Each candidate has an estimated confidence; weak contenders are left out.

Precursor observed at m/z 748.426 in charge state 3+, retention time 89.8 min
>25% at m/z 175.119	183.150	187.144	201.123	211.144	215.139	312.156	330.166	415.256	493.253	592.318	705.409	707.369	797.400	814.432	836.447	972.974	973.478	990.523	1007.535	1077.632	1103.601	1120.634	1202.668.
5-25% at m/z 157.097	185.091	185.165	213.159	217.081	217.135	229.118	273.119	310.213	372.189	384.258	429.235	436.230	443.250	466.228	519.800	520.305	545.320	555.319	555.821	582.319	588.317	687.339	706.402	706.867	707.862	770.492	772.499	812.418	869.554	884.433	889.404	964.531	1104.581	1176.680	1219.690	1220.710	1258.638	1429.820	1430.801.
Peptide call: ITDIVTGNPLVIK(+43.01)MIVGFNR
Assignment confidence: 0.90
Formula: C101H171N27O28S
Monoisotopic mass: 2242.2508 Da
Share of listed intensity explained: 73%
Cleavages seen: 13 of 19
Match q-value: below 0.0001
Protein: Ras GTPase-activating-like protein IQGAP1 (DPMN_106592, A0A9D4K591)
Location: 1163-1182
Neutral mass: 2242.256 Da
Residues whose order the peaks leave open: I1-T2, V5-N8, P9-L10, F18-N19
Fragment matches: 175.12 (y1 +R), 436.23 (y3 +FN), 493.25 (y4 +G), 592.32 (y5 +V), 705.41 (y6 +I), 836.45 (y7 +M), 1007.54 (y8 +K(+43.01)), 1120.63 (y9 +I), 1219.69 (y10 +V), 1429.82 (y12 +PL), 215.14 (b2 +IT), 330.17 (b3 +D), 443.25 (b4 +I), 814.43 (b8), 990.52 (y8-NH3), 1103.60 (y9-NH3), 1202.67 (y10-NH3), 312.16 (b3-H2O), 797.40 (b8-NH3), 187.14 (a2), 415.26 (a4), 157.10 (internal-VG), 183.15 (internal-PL-CO), 185.17 (internal-IV-CO), 201.12 (internal-VT), 211.14 (internal-PL), 213.16 (internal-IV), 217.08 (internal-TD), 229.12 (internal-DI), 273.12 (internal-TGN), 310.21 (internal-PLV), 372.19 (internal-VTGN), 384.26 (internal-VIK(+43.01)), 429.24 (internal-TDIV)

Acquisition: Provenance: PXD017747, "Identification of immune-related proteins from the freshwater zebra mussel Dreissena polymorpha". The biological material was derived from Dreissena polymorpha. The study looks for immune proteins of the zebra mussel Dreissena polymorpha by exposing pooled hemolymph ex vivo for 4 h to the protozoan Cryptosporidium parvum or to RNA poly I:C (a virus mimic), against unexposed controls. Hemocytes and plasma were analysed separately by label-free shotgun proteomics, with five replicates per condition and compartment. Protein digestion was performed with trypsin. The data come from Q Exactive HF.